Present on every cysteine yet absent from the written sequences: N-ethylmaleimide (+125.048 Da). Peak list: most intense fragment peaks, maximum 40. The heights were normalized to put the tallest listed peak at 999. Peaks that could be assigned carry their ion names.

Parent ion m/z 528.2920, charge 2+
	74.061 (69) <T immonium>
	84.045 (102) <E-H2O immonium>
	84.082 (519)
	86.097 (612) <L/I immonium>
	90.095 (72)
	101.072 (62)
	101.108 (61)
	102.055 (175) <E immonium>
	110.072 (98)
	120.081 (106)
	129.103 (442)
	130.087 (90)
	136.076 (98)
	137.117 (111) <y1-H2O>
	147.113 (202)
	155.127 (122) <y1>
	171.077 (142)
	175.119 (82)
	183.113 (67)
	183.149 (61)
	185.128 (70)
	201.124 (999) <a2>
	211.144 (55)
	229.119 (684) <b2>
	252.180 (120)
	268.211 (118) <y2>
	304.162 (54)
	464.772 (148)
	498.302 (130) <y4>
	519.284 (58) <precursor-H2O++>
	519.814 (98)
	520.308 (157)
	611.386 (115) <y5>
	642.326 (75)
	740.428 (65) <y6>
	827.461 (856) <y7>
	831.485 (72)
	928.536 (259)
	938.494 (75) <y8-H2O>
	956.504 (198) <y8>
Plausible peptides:
- VESELTELK(+8.01) 99%
Calculated mass: 1054.5638 Da
Explained intensity: 58%
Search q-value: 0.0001
Order not shown by the fragments: T6-E7

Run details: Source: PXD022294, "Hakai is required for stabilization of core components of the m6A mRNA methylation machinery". Organism(s): Drosophila melanogaster. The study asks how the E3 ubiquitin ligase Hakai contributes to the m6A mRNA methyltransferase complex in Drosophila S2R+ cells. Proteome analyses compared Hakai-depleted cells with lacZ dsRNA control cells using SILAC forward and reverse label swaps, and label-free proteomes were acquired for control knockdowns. Conditions of this sample: strain: S2R+; material: cells; silac mix: Hakai knockdown (heavy) vs lacZ control knockdown (light), forward. The peptides come from proteins digested with trypsin. Note that the data were acquired on Q Exactive Plus with HCD fragmentation.